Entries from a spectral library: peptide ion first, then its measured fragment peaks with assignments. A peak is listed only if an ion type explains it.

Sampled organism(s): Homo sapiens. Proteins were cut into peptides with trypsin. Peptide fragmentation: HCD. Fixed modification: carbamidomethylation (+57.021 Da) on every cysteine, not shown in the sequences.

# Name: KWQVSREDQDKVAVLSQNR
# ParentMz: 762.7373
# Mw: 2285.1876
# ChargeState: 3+
Product m/z intensity   Annotation
===================================
159.092     0.343       imm(W)
171.113     0.288       int. VA
175.119     0.187       y1
272.136     0.083       y2-NH3
298.156     0.150       b2-NH3
315.183     0.077       b2
504.251     0.235       y4
515.261     0.064       b8++
617.336     0.344       y5
636.807     0.119       b10++
692.342     0.088       b11-NH3++
700.851     0.301       b11++
716.404     0.438       y6
741.378     0.227       b12-H2O++
750.382     0.237       b12++
757.065     0.098       p-NH3+++
785.899     0.130       b13++
787.442     1.000       y7
835.441     0.103       b14++
872.944     0.150       y15++
886.510     0.451       y8
922.486     0.209       y16++
922.987     0.272       y16++ 13C
977.514     0.108       y17-H2O++
978.004     0.173       y17-NH3++
986.513     0.484       y17++
1014.607    0.182       y9
1029.510    0.138       b8
1071.050    0.079       y18-NH3++
1079.551    0.530       y18++
1129.637    0.083       y10
1240.675    0.072       y11-NH3
1257.703    0.080       y11
1272.599    0.190       b10
$$$$
Estimated confidence: near certain, 99%

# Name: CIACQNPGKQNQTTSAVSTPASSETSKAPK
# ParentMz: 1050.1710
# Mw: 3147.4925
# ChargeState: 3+
Product m/z intensity   Annotation
===================================
244.168     0.201       y2
246.129     0.378       a2
274.125     0.257       b2
315.205     0.125       y3
345.162     0.235       b3
403.139     0.071       int. CQN
474.176     0.077       int. ACQN
505.188     0.090       b4
551.789     0.334       y11++
602.313     0.116       y12++
631.376     0.052       y6
633.246     0.103       b5
645.830     0.104       y13++
653.334     0.064       int. PGKQNQ
695.363     0.057       y14++
700.312     0.087       b12++
730.263     0.082       b6-NH3
742.325     0.070       b13-NH3++
747.289     0.349       b6
750.836     0.097       b13++
774.398     0.054       y16++
792.355     0.100       b14-H2O++
801.360     0.054       b14++
835.870     0.087       b15-H2O++
836.370     0.100       b15-NH3++
847.448     0.065       y8
871.388     0.168       b16-H2O++
880.393     0.092       b16++
921.417     0.081       b17-NH3++
929.928     0.105       b17++
930.430     0.136       b17++ 13C
934.484     0.086       y9
964.440     0.057       b18-H2O++
996.490     0.053       y20++
1044.498    0.116       p-NH3+++
1102.571    1.000       y11
1201.610    0.167       y24++
1203.618    0.221       y12
1258.633    0.078       y25++
1290.651    0.580       y13
1389.721    0.181       y14
1438.196    0.074       y28++
1460.756    0.058       y15
1547.787    0.078       y16
1648.833    0.053       y17
$$$$
Estimated confidence: near certain, 99%

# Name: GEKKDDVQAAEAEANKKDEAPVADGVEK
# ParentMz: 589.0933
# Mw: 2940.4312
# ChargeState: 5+
Product m/z intensity   Annotation
===================================
101.071     0.107       imm(Q)
102.055     0.388       imm(E)
115.087     0.151       int. AA-CO
129.102     0.780       y1-H2O
130.086     0.096       y1-NH3
143.081     0.137       int. AA
143.118     0.296       int. VA-CO
147.113     0.188       y1
159.076     0.235       a2
169.133     0.350       int. PV-CO
171.112     0.094       int. VA
173.092     0.120       int. AE-CO
187.071     0.220       b2
197.128     0.190       int. PV
201.087     0.256       int. AE
258.144     0.192       y2-H2O
272.123     0.144       int. AAE
276.155     0.226       y2
297.155     0.068       b3-H2O
337.161     0.099       b6++
343.161     0.095       int. DVQ
386.694     0.079       b7++
407.718     0.666       y8++
432.245     0.374       y4
450.724     0.101       b8++
486.242     0.157       b9++
521.761     0.164       b10++
547.271     0.320       y5
586.280     0.233       b11++
618.308     1.000       y6
621.801     0.192       b12++
673.311     0.082       b6
717.377     0.301       y7
772.381     0.077       b7
814.429     0.320       y8
$$$$
Estimated confidence: near certain, 99%

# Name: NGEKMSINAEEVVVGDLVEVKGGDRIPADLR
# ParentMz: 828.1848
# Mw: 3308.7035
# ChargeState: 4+
Product m/z intensity   Annotation
===================================
171.149     0.045       int. VV-CO
175.119     0.097       y1
186.087     0.060       int. NA
199.144     0.047       int. VV
201.087     0.062       int. AE
201.123     0.070       int. SI
241.082     0.055       int. EE-H2O
259.092     0.099       int. EE
288.203     1.000       y2
330.129     0.049       int. AEE
437.708     0.118       b8++
473.226     0.118       b9++
529.236     0.055       b10-NH3++
537.746     0.191       b10++
593.264     0.044       b11-H2O++
602.268     0.179       b11++
713.399     0.061       y13++
760.370     0.065       b7
762.930     0.076       y14++
819.471     0.105       y15++
819.967     0.118       y15++ 13C
840.507     0.056       y7
874.407     0.093       b8
876.979     0.083       y16++
896.989     0.068       y17-NH3++
905.494     0.529       y17++
945.438     0.103       b9
955.028     0.584       y18++
1004.561    0.422       y19++
1054.096    0.085       y20++
1054.602    0.131       y20++ 13C
1074.493    0.067       b10
1118.622    0.055       y21++
1203.529    0.123       b11
1302.600    0.083       b12
$$$$
Estimated confidence: near certain, 99%